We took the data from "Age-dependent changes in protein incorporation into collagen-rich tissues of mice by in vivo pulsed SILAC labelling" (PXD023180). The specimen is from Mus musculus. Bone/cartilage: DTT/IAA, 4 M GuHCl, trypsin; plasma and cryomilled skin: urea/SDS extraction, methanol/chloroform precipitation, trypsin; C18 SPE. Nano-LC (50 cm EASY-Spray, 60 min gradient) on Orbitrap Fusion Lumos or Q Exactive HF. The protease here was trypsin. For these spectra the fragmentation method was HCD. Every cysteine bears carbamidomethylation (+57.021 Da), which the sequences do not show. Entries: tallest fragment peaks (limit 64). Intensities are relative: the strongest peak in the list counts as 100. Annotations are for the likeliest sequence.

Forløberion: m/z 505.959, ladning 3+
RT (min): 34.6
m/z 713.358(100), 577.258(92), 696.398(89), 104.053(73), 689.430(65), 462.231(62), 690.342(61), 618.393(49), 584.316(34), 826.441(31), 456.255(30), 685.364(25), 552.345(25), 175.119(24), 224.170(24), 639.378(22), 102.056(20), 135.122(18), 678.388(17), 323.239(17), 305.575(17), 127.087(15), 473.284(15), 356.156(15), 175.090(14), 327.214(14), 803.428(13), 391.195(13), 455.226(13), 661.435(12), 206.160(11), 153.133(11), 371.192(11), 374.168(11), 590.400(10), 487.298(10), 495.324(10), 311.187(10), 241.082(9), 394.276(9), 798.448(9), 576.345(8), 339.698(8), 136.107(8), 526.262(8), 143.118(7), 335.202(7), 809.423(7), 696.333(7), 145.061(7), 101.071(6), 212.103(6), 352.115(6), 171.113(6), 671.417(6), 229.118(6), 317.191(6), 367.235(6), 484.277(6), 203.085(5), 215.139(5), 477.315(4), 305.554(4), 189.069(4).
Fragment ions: 153.133 -> y1 +K[Label:13C(6)]; 224.170 -> y2 +A; 323.239 -> y3 +V; 394.276 -> y4 +A; 495.324 -> y5 +T; 552.345 -> y6 +G; 639.378 -> y7 +S; 696.398 -> y8 +G; 206.160 -> b2 +K[Label:13C(6)]A; 335.202 -> b3 +E; 618.393 -> b6 +IGI; 689.430 -> b7 +A; 135.122 -> y1-H2O; 136.107 -> y1-NH3; 477.315 -> y5-H2O; 311.187 -> y7-H2O 2+; 678.388 -> y8-H2O; 339.698 -> y8-H2O 2+; 809.423 -> y9-H2O; 317.191 -> b3-H2O; 487.298 -> b5-H2O; 671.417 -> b7-H2O; 590.400 -> a6; 661.435 -> a7; 371.192 -> int AEIG; 102.056 -> immonium E; 104.053 -> immonium M
Putative peptide: K[Label:13C(6)]AEIGIAMGSGTAVAK[Label:13C(6)]
P(correct): 0.99
PTMs: a heavy SILAC label on K1 and a heavy SILAC label on K16 | Elemental formula: C52[13C]12H114N18O21S | Calculated monoisotopic mass: 1514.8529 Da | Bond coverage: 12 of 15 | Precursor neutral mass: 1514.855 Da | Order not fixed by the main ion series: K1-A2, I4-I6